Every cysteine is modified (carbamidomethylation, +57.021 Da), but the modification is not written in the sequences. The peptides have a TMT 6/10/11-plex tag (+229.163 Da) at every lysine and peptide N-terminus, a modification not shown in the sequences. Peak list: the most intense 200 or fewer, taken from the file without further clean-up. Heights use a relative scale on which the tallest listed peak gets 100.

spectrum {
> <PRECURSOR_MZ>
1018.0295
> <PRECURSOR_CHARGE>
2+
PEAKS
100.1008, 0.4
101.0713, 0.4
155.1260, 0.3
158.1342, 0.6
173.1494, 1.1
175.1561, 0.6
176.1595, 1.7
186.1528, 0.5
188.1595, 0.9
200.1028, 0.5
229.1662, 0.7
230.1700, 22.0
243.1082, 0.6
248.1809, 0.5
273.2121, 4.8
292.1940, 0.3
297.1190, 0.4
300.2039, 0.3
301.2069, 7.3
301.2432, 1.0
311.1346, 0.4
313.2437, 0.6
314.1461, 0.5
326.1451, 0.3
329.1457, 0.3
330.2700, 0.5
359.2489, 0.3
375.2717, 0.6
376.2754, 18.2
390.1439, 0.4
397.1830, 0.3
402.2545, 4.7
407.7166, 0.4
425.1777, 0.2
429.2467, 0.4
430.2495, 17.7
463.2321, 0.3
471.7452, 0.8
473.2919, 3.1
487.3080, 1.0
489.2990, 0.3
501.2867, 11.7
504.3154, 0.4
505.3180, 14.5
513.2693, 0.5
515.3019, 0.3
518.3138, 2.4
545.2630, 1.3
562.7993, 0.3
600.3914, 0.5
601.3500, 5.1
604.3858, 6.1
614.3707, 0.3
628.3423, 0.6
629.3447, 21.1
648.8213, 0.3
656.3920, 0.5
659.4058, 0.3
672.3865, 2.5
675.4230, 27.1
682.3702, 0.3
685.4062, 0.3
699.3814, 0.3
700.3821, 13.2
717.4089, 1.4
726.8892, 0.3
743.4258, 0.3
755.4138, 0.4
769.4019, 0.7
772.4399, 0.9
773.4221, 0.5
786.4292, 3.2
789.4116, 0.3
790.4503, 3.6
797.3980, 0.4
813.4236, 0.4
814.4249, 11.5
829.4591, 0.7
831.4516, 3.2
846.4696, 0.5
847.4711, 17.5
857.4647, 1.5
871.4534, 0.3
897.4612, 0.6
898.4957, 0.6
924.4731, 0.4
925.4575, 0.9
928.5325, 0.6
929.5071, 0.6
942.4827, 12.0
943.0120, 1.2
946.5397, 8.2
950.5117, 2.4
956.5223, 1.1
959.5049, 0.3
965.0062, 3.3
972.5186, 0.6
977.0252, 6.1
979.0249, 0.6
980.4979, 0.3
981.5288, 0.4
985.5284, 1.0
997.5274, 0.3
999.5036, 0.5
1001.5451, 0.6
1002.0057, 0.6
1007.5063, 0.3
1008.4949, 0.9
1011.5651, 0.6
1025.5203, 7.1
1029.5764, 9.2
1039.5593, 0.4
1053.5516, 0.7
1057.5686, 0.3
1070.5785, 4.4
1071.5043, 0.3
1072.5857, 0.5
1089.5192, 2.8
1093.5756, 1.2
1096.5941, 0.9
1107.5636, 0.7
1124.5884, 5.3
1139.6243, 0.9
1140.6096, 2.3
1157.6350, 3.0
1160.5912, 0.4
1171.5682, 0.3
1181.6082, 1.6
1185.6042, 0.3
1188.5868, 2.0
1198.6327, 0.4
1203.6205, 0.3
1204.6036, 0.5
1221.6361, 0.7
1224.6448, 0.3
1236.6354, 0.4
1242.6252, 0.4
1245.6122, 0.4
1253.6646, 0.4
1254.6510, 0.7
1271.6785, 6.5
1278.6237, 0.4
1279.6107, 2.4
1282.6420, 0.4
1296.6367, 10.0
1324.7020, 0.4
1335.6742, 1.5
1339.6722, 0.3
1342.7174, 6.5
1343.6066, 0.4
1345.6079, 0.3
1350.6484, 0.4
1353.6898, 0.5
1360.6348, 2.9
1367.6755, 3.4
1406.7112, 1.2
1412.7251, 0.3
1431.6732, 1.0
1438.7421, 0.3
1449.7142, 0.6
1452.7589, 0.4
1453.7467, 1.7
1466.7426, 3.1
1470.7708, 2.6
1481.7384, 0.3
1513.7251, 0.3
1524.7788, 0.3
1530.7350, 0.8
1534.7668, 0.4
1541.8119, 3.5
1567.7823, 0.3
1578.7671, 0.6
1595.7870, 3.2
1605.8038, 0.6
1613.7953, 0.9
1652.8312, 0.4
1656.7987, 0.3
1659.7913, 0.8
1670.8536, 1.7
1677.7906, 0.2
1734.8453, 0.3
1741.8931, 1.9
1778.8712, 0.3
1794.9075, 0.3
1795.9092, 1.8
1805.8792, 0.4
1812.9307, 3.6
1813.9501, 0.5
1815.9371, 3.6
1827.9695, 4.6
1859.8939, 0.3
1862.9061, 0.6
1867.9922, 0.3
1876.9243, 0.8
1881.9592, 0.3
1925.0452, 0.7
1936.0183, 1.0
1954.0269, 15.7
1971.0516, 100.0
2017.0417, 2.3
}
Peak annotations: 376.2754 y1 | 505.3180 y2 | 604.3858 y3 | 675.4230 y4 | 790.4503 y5 | 847.4711 y6 | 946.5397 y7 | 1093.5756 y8 | 1221.6361 y9 | 1335.6742 y10 | 1406.7112 y11 | 1534.7668 y12 | 1605.8038 y13 | 1734.8453 y14 | 301.2069 b1 | 430.2495 b2 | 501.2867 b3 | 629.3447 b4 | 700.3821 b5 | 814.4249 b6 | 942.4827 b7 | 1089.5192 b8 | 1188.5868 b9 | 1245.6122 b10 | 1360.6348 b11 | 1431.6732 b12 | 1530.7350 b13 | 1659.7913 b14 | 359.2489 y1-NH3 | 487.3080 y2-H2O | 772.4399 y5-H2O | 773.4221 y5-NH3 | 829.4591 y6-H2O | 928.5325 y7-H2O | 929.5071 y7-NH3 | 1029.5764 y8-CH4SO | 1157.6350 y9-CH4SO | 1203.6205 y9-H2O | 1204.6036 y9-NH3 | 1271.6785 y10-CH4SO | 1342.7174 y11-CH4SO | 1470.7708 y12-CH4SO | 1541.8119 y13-CH4SO | 1670.8536 y14-CH4SO | 682.3702 b5-H2O | 797.3980 b6-NH3 | 924.4731 b7-H2O | 925.4575 b7-NH3 | 1025.5203 b8-CH4SO | 1071.5043 b8-H2O | 1124.5884 b9-CH4SO | 1171.5682 b9-NH3 | 1181.6082 b10-CH4SO | 1296.6367 b11-CH4SO | 1343.6066 b11-NH3 | 1367.6755 b12-CH4SO | 1466.7426 b13-CH4SO | 1513.7251 b13-NH3 | 1595.7870 b14-CH4SO | 273.2121 a1 | 402.2545 a2 | 473.2919 a3 | 601.3500 a4 | 672.3865 a5 | 786.4292 a6 | 1160.5912 a9 | 200.1028 int AQ | 243.1082 int NQ | 311.1346 int EAQ-H2O | 314.1461 int QAN | 329.1457 int EAQ | 390.1439 int NQM[+15.9949] | 101.0713 immonium Q | 230.1700 whole tag
ID: AEAQANQM[+15.9949]VGDAVEK
Reliability: 99%
Molecular formula: C79[13C]8H145N21[15N]2O30S
Calculated mass: 2034.0457 Da
Mass error: -0.6 ppm
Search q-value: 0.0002
Residues the ladder does not order: none

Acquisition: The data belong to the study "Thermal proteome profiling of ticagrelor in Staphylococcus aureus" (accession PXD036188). The sample under study is from Staphylococcus aureus. Sample conditions: tmt mix: ticagrelor doses and temperatures (2D thermal proteome profiling). The digest was prepared with trypsin. Acquisition instrument: Q Exactive.